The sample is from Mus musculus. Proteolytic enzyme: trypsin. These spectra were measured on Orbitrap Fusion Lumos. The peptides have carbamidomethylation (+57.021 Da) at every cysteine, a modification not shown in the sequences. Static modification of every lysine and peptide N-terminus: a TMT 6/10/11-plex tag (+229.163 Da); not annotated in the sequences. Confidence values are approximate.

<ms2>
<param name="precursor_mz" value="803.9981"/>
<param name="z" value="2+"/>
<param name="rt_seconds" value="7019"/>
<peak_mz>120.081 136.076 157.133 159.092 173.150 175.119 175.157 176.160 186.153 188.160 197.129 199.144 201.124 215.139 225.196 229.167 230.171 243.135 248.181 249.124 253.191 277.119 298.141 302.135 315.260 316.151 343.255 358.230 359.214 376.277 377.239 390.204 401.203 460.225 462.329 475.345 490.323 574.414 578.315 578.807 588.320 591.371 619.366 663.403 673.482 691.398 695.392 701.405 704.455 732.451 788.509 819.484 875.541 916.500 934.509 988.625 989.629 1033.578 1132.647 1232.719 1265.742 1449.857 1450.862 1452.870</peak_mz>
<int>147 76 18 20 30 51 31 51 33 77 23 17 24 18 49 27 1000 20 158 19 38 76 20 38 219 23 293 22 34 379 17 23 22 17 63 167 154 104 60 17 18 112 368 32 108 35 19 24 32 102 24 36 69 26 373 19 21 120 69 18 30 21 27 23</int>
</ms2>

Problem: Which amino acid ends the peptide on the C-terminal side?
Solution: K = lysine.

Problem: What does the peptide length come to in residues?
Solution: Peptide length = 10 residues.

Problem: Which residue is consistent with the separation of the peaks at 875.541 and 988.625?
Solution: That is a gap of 113.084, so it matches leucine or isoleucine (L/I) (residue mass 113.084).

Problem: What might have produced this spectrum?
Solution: {"LFEISDVVVK": "99%"}

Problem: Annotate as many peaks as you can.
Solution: 120.08 (imm. F) | 199.14 (int. VV) | 201.12 (int. IS) | 215.14 (int. EI-CO) | 230.17 (intact tag) | 243.14 (int. EI) | 249.12 (int. FE-CO) | 277.12 (int. FE) | 298.14 (int. ISD-H2O) | 302.14 (int. SDV) | 315.26 (a1) | 316.15 (int. ISD) | 343.26 (b1) | 376.28 (y1) | 390.20 (int. FEI) | 401.20 (int. SDVV) | 462.33 (a2) | 475.35 (y2) | 490.32 (b2) | 574.41 (y3) | 591.37 (a3) | 619.37 (b3) | 673.48 (y4) | 704.46 (a4) | 732.45 (b4) | 788.51 (y5) | 819.48 (b5) | 875.54 (y6) | 916.50 (b6-H2O) | 934.51 (b6) | 988.63 (y7) | 989.63 (y7 iso1) | 1033.58 (b7) | 1132.65 (b8)